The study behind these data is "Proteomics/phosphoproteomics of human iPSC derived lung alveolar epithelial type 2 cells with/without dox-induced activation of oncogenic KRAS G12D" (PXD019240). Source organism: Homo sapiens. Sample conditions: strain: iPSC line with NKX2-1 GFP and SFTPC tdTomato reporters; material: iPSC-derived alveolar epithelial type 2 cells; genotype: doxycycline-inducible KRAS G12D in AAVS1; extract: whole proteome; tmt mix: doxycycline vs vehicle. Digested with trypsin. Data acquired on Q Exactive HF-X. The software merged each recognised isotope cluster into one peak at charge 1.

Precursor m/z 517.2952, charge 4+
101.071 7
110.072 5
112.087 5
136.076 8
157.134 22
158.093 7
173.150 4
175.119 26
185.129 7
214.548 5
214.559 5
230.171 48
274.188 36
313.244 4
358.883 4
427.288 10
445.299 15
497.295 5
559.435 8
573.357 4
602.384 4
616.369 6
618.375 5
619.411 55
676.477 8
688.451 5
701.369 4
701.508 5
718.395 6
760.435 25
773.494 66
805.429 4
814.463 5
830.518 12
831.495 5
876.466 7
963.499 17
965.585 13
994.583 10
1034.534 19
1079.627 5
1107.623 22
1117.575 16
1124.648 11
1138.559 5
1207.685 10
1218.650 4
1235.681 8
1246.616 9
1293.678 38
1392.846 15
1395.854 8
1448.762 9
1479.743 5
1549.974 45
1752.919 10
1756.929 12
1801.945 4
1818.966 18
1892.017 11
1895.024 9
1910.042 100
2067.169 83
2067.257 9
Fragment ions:
Imm-Q 101.071
Imm-R-17 112.087
Imm-Y 136.076
y1-17 158.093
y1 175.119
cleaved tag 230.171
b5(2+) 497.295
a1 559.435
y3-17 602.384
y3 619.411
b3 773.494
y5-17 814.463
b4 830.518
y5 831.495
a6 1079.627
b6 1107.623
a7 1207.685
b7-17 1218.650
b7 1235.681
y9 1293.678
y11 1479.743
Matches:
#1 [TMT6plex]-K[TMT6plex]ADGYNQPDSK[TMT6plex]R (0.99)
Calculated mass: 2065.1525 Da
Precursor mass error: -0.4 ppm
Intensity explained: 36%
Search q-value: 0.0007
Precursor neutral mass: 2065.152 Da